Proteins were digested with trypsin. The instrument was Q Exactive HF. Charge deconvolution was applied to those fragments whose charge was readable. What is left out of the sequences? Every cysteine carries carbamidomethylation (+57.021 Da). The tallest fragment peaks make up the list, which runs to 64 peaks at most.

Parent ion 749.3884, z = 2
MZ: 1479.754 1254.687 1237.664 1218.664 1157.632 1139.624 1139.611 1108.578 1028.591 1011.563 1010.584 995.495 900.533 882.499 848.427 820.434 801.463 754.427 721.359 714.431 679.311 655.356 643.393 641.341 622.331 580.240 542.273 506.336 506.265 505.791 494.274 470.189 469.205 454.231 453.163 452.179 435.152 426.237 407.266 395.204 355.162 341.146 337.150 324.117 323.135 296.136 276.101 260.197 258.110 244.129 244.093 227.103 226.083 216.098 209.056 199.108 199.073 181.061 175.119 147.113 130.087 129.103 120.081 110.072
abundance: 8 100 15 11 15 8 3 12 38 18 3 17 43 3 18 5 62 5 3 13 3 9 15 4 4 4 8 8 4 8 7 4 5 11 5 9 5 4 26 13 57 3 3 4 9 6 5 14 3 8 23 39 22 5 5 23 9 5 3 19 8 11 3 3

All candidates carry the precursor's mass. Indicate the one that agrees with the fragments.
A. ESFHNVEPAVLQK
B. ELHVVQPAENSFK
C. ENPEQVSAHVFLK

Pick C, ENPEQVSAHVFLK. The matched b and y ions number 2 for A, 1 for B and 14 for C.

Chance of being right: 0.99
What each peak is:
110.07  immonium H
120.08  immonium F
129.10  y1-H2O
130.09  y1-NH3
147.11  y1
199.11  PE-CO internal
216.10  a2
226.08  b2-H2O
227.10  PE internal
244.09  b2
258.11  EQ internal
260.20  y2
296.14  SAH internal
323.14  b3-H2O
324.12  b3-NH3
337.15  PEQ-H2O internal
341.15  b3
355.16  PEQ internal
395.20  VSAH internal
407.27  y3
452.18  b4-H2O
453.16  b4-NH3
454.23  PEQV internal
469.21  NPEQ internal
470.19  b4
505.79  y9-H2O++
506.34  y4
580.24  b5-H2O
643.39  y5
679.31  b6-H2O
714.43  y6
801.46  y7
900.53  y8
1010.58  y9-H2O
1011.56  y9-NH3
1028.59  y9
1139.62  y10-H2O
1157.63  y10
1237.66  y11-NH3
1254.69  y11